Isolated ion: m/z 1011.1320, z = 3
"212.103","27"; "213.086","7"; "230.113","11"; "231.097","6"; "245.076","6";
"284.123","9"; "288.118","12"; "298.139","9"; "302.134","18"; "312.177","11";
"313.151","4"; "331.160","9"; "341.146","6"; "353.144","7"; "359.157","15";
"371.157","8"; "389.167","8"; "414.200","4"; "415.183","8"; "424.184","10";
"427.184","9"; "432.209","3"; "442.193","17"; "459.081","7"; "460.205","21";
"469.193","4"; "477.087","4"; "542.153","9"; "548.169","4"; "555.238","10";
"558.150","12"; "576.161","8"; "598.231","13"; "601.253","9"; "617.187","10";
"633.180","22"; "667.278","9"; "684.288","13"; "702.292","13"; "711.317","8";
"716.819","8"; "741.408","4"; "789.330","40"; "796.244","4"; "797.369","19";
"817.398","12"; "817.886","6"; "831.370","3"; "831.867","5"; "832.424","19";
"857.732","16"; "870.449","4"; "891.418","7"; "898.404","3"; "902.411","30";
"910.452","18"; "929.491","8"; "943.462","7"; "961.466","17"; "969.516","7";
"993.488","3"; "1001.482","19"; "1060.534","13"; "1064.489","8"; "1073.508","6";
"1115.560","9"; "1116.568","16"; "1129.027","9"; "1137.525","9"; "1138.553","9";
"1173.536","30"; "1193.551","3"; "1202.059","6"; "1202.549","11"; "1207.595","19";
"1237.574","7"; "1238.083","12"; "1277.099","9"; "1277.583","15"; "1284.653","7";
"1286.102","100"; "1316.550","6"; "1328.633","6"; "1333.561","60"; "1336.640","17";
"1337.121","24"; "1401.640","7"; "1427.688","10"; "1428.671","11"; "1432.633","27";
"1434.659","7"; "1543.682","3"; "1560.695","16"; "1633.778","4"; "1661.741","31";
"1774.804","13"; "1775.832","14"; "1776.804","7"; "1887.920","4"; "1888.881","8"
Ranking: {"ASAETPAEEQELLTQVC[Carbamidomethyl]GDVLSTC[Carbamidomethyl]EHR via the M+1 peak": 0.90}
Explained intensity: 60%
Cleavages seen: 19 of 26
From protein: Condensin-2 complex subunit D3 (NCAPD3, P42695)
Taxon: Homo sapiens
Precursor neutral mass: 3030.374 Da (M+1 peak)
Ion assignments:
212.103 → b3-H2O
213.086 → internal-ET-H2O
230.113 → b3
231.097 → internal-ET
284.123 → internal-AET-H2O
288.118 → internal-SAE
298.139 → internal-PAE
302.134 → internal-AET
312.177 → y2
331.160 → a4
341.146 → b4-H2O
359.157 → b4
389.167 → internal-SAET
427.184 → internal-PAEE
432.209 → a5
442.193 → b5-H2O
460.205 → b5
555.238 → internal-PAEEQ
601.253 → y4
667.278 → y11^2+
684.288 → y5-H2O
702.292 → y5
716.819 → y12^2+
789.330 → y6
831.370 → y14^2+
831.867 → y14^2+ M+1
902.411 → y7
1001.482 → y8
1064.489 → y18-NH3^2+
1129.027 → y19-NH3^2+
1137.525 → y19^2+
1173.536 → y10
1193.551 → y20-NH3^2+
1202.059 → y20^2+
1237.574 → y21^2+
1238.083 → y21^2+ M+1
1277.099 → y22-H2O^2+
1277.583 → y22-NH3^2+
1286.102 → y22^2+
1316.550 → y11-NH3
1333.561 → y11
1336.640 → y23^2+
1432.633 → y12
1543.682 → y13-NH3
1560.695 → y13
1661.741 → y14
1774.804 → y15
1887.920 → y16

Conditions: Sample organism: Homo sapiens. Conditions of this sample: run type: fraction series; strain: Hep3B; material: cells; health: hepatocellular carcinoma; method: Q Exactive, data-dependent LC-MS/MS; fraction: fraction 23. Fragmentation used: HCD.